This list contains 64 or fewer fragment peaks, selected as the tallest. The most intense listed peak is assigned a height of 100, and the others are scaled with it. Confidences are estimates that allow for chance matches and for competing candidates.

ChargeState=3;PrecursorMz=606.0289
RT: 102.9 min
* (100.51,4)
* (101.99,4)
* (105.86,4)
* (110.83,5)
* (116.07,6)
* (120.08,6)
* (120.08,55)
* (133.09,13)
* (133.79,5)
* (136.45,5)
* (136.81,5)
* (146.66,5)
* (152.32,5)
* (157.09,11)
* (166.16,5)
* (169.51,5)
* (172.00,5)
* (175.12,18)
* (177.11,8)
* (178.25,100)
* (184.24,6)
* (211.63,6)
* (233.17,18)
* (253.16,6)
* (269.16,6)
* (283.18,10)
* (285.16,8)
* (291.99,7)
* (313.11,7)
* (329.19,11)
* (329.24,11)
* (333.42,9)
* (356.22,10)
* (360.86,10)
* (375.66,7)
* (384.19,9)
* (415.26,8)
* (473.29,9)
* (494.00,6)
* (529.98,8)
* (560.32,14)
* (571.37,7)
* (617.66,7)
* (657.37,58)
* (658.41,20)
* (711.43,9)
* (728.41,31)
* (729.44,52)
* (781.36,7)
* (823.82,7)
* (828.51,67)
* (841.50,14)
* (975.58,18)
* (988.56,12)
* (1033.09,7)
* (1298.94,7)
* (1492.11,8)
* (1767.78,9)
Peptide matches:
1. (+229.16)-VLESAVFIAPSGAAVR (prob. 99%)
Modified residues: a TMT 6/10/11-plex tag on the N-terminus
Precursor error: +10.5 ppm
Matched intensity: 52%
Cleavages seen: 11 of 15
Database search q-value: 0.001
Taxon: Desulfitobacterium hafniense
Neutral mass: 1815.065 Da
Marked peaks:
828.51 b6
657.37 y7
120.08 immonium F
729.44 b5
728.41 y8
658.41 b4
175.12 y1
975.58 b7
841.50 y9
560.32 y6
988.56 y10
329.19 y7++
329.24 b1
473.29 y5
384.19 internal PSGAA
711.43 b5-H2O
571.37 b3

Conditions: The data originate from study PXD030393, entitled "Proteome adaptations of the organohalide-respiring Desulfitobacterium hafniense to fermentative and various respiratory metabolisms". Derived from Desulfitobacterium hafniense DCB-2. Conditions of this sample: strain: DCB-2; material: cells; extract: OFF-Gel peptide fraction; fraction: 08. Digest: trypsin. The mass spectrometer used was Orbitrap Fusion Lumos, with HCD as the fragmentation method.